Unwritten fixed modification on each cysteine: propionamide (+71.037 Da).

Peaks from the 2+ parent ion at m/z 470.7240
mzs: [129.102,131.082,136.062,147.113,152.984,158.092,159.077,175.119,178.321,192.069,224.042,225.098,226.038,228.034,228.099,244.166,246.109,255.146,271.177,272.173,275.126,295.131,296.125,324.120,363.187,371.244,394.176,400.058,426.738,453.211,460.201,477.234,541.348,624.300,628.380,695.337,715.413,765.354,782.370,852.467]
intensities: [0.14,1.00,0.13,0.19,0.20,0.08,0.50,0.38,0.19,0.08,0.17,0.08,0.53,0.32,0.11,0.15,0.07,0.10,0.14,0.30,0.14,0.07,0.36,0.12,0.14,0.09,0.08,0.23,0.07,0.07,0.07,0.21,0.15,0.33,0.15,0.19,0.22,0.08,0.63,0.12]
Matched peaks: 147.113 -> y(1) +K; 363.187 -> y(3) +TD; 477.234 -> y(4) +N; 624.300 -> y(5) +F; 695.337 -> y(6) +A; 782.370 -> y(7) +S; 159.077 -> b(2) +SA; 246.109 -> b(3) +S; 129.102 -> y(1)-18; 460.201 -> y(4)-17; 228.099 -> b(3)-18; 131.082 -> a(2)
Proposed peptides: {"SASAFNTDK": "99%"}
Modifications: none; Molecular formula: C39H61N11O16; Precursor error: +3.9 ppm; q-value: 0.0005; Measured neutral mass: 939.433 Da; Order not shown by the fragments: S1-A2, T7-D8

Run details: The sample: organism: Arabidopsis thaliana; material: recombinant DMC1 protein purified from Escherichia coli; treatment: in vitro ubiquitination assay. Proteins were digested with trypsin. The peptides were measured on Orbitrap Fusion Lumos.